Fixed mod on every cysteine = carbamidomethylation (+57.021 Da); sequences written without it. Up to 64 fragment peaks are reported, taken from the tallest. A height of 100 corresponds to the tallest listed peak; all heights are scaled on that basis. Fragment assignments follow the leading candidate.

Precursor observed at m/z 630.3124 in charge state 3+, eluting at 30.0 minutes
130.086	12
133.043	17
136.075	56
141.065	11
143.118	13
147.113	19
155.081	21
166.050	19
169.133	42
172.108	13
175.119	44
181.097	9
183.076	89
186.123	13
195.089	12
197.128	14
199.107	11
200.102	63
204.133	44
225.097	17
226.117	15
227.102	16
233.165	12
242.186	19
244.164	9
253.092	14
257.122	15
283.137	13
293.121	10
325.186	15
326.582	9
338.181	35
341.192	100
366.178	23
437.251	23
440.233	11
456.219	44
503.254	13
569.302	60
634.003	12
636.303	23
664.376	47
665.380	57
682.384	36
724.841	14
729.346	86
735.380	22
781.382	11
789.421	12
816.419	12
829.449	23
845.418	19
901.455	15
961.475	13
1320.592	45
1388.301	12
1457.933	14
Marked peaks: {"y1": 147.11, "y2": 204.13, "y3": 341.19, "y4": 456.22, "y5": 569.30, "y6": 682.38, "y7": 829.45, "y11": 1320.59, "y12^2": 724.84, "y13^2": 781.38, "y15^2": 845.42, "b2": 200.10, "b3": 257.12, "y1-NH3": 130.09, "y2-H2O": 186.12, "y6-H2O": 664.38, "b2-NH3": 183.08, "a2": 172.11, "internal-HG": 195.09, "internal-DH-CO": 225.10, "internal-LK": 242.19, "internal-DH": 253.09, "internal-LDH": 366.18, "immonium C(cam)": 133.04}
Peptide: AQGALKSEDCFILDHGK - 99%
Modified residues: only the fixed ones
Chemical formula: C81H129N23O27S
Theoretical neutral mass: 1887.9149 Da
Precursor mass error: +0.3 ppm
Explained intensity: 52%
Bonds covered: 12 of 16
Protein match: Gelsolin (GSN, P06396)
Organism: Homo sapiens
Precursor neutral mass: 1887.915 Da

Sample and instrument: Organism of origin: Homo sapiens. Conditions of this sample: clinical group: rheumatoid arthritis; material: CD14+ monocytes; treatment: tocilizumab; time: 4 months; method: LC-MS/MS Q Exactive. For these spectra the fragmentation method was HCD.